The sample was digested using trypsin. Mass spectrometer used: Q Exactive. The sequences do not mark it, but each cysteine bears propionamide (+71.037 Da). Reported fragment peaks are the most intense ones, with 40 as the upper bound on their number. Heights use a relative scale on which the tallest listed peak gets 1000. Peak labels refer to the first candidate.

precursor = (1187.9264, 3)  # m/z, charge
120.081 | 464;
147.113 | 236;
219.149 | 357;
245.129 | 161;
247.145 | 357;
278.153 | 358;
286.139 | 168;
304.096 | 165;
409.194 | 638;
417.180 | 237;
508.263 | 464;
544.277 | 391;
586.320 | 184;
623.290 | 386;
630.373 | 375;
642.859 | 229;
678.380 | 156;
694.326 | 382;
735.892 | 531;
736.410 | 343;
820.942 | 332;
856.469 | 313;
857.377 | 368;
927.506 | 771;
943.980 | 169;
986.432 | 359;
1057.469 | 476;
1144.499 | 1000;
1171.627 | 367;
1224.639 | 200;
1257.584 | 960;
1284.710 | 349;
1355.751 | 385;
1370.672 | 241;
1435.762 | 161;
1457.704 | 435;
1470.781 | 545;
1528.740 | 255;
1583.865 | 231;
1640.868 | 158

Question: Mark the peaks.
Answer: immonium F 120.081, y1 147.113, a2 219.149, int(PF) 245.129, b2 247.145, y2 278.153, int(DLG) 286.139, int(GMD) 304.096, y3 409.194, int(DLGM) 417.180, y4 508.263, int(PFLAD) 544.277, b10++ 586.320, y5 623.290, b5 630.373, b11++ 642.859, b12++ 678.380, y6 694.326, b13++ 735.892, b15++ 820.942, b7 856.469, b8 927.506, b17++ 943.980, y8 986.432, y9 1057.469, y10 1144.499, b10 1171.627, y11 1257.584, b11 1284.710, b12 1355.751, y12 1370.672, y13 1457.704, b13 1470.781, y14 1528.740, b14 1583.865, b15 1640.868

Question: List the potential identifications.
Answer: FVLNRPEAPFLADLGMDFASILSAEYADVMMK (prob. 99%)

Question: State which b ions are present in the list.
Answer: b2, b5, b7, b8, b10, b11, b12, b13, b14, b15 and b17.